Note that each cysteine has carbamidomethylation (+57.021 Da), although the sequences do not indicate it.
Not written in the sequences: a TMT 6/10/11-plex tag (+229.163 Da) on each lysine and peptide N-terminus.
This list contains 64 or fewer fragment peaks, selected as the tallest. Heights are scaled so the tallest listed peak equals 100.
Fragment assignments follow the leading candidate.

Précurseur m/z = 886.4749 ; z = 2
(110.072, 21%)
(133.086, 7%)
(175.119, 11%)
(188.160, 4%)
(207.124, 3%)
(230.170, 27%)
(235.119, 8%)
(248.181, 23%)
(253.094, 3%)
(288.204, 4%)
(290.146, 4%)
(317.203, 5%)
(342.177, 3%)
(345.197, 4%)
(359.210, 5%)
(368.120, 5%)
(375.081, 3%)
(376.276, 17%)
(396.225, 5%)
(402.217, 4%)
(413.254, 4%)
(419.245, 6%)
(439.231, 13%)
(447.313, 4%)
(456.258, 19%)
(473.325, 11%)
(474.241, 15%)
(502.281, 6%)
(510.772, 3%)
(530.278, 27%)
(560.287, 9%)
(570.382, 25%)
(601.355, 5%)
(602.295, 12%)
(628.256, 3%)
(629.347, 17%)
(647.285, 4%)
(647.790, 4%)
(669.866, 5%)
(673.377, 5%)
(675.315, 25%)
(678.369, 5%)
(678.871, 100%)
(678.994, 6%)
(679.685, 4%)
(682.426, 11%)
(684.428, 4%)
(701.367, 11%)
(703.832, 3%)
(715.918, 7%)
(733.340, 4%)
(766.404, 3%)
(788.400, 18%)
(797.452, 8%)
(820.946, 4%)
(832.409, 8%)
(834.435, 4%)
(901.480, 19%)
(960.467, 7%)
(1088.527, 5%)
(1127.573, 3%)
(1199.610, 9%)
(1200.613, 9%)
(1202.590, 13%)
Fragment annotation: 230.170 (intact tag), 570.382 (y(3)), 376.276 (y(1)), 474.241 (b(2)), 602.295 (b(3)), 701.367 (b(4)), 473.325 (y(2)), 832.409 (b(5)), 960.467 (b(6)), 1088.527 (b(7)), 673.377 (a(4)), 359.210 (b(1)), 684.428 (y(4))
Plausible peptides:
- EDQVMQQNPPK 0.99
Modifications: only the fixed ones
Theoretical neutral mass: 1770.9340 Da
Mass error: +0.7 ppm
Intensity explained: 23%
Measured neutral mass: 1770.935 Da

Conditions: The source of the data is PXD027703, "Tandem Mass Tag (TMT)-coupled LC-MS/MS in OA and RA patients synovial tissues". The sample comes from Homo sapiens. Conditions of this sample: run type: fraction series; material: synovial tissue; mixed groups: rheumatoid arthritis pools and osteoarthritis pools; extract: high pH reversed-phase peptide fraction. Protein digestion was performed with trypsin. Setup: Q Exactive, HCD.